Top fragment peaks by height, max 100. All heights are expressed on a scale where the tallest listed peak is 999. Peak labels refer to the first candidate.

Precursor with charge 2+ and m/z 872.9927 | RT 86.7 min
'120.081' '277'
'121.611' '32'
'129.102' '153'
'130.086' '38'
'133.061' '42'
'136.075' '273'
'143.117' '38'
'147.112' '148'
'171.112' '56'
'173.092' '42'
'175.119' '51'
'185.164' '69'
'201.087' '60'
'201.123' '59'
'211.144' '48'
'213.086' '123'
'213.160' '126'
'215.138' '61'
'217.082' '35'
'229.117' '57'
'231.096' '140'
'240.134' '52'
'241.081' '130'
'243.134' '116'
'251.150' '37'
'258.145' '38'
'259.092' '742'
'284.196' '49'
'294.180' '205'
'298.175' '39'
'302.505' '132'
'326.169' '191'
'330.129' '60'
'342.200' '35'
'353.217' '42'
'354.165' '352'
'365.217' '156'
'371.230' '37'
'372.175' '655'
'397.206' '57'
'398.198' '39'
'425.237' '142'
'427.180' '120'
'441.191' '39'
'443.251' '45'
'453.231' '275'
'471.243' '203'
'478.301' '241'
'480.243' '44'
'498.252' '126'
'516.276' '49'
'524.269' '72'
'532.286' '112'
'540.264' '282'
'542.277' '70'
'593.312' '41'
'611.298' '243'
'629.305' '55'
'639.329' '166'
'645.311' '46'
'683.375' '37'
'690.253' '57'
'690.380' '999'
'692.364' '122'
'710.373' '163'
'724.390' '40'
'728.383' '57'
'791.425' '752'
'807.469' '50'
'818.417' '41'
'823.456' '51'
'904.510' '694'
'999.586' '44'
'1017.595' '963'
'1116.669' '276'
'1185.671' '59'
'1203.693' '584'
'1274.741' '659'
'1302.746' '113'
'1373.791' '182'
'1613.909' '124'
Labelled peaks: y1 +K 147.112 | y2 +F 294.180 | y3 +A 365.217 | y4 +L 478.301 | y6 +PD 690.380 | y7 +T 791.425 | y8 +L 904.510 | y9 +L 1017.595 | y10 +V 1116.669 | y11 +S 1203.693 | y12 +A 1274.741 | y13 +V 1373.791 | b2 +EE 259.092 | b3 +L 372.175 | b4 +V 471.243 | b5 +A 542.277 | b7 +SV 728.383 | y1-H2O 129.102 | y1-NH3 130.086 | y9-H2O 999.586 | b2-H2O 241.081 | b3-H2O 354.165 | b4-H2O 453.231 | b5-H2O 524.269 | b6-H2O 611.298 | b7-H2O 710.373 | b8-H2O 823.456 | a2 231.096 | a4 443.251 | internal-VA-CO 143.117 | internal-VA 171.112 | internal-LV-CO 185.164 | internal-DL-CO 201.123 | internal-PD 213.086 | internal-LV 213.160 | internal-LT 215.138 | internal-DL 229.117 | internal-VAS-H2O 240.134 | internal-EL 243.134 | internal-VAS 258.145 | internal-LVA 284.196 | internal-PDL 326.169 | internal-ELV 342.200 | internal-LVAS 371.230 | internal-PDLA 397.206 | immonium F 120.081
Matches:
1) EELVASVLLTPDLAFK	0.99
Modifications: none
Share of listed intensity explained: 79%
Cleavages seen: 13 of 15
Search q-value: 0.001
Protein: Superoxide dismutase [Cu-Zn] (100113681, A0A7M7IU96)
Termini: one end was not made by the enzyme
Stretches of unproven order: P11-D12

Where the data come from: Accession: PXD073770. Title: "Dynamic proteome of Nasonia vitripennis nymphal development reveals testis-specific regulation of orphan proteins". The sample under study is from Nasonia vitripennis. The peptides come from proteins digested with trypsin. Spectrometer: Q Exactive HF.